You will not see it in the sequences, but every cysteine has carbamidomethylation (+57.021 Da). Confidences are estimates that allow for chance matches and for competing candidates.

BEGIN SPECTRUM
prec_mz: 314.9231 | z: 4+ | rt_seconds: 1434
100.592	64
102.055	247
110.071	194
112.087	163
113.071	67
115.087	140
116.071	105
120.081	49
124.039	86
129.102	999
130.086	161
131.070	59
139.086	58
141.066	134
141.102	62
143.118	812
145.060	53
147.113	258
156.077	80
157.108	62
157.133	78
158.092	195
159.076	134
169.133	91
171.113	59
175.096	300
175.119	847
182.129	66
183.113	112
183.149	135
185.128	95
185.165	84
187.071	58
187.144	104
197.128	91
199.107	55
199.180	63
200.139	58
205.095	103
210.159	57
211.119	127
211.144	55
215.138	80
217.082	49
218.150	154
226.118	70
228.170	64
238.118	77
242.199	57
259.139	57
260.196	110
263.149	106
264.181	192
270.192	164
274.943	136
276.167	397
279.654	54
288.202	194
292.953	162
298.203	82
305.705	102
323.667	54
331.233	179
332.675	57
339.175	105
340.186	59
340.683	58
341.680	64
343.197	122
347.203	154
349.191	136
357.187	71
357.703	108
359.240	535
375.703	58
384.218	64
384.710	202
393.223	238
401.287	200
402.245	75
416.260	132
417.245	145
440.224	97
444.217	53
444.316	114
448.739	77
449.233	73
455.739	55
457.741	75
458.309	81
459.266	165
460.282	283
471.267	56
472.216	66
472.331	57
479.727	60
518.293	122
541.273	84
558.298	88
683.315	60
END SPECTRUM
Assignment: KVDEARPNATR
Conf.: very high, 99%
PTMs: none | Elemental formula: C51H89N19O18 | Calculated mass: 1255.6633 Da | Matched intensity: 30% | Precursor neutral mass: 1255.663 Da
Matched peaks:
- imm. E, 102.055
- imm. R-NH3, 112.087
- y1-H2O, 157.108
- y1-NH3, 158.092
- y1, 175.119
- b2-H2O, 210.159
- b2-NH3, 211.144
- b2, 228.170
- y2-NH3, 259.139
- y2, 276.167
- y5(2+), 279.654
- internal-EAR-H2O, 339.175
- b6-NH3(2+), 341.680
- b3, 343.197
- y3, 347.203
- y6-NH3(2+), 349.191
- internal-EAR, 357.187
- y6(2+), 357.703
- y7-H2O(2+), 384.218
- y7-NH3(2+), 384.710
- y7(2+), 393.223
- y4-NH3, 444.217
- y8-H2O(2+), 448.739
- y8-NH3(2+), 449.233
- b8(2+), 455.739
- y8(2+), 457.741
- internal-DEAR, 472.216
- y5-NH3, 541.273
- y5, 558.298

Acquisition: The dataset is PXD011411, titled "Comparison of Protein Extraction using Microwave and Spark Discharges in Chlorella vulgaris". The sample was sourced from Chlorella vulgaris. Experimental condition: material: whole cells; treatment: spark discharge; extract: pellet; time: directly processed. Digest: trypsin. Note that the data were acquired on Q Exactive with HCD fragmentation.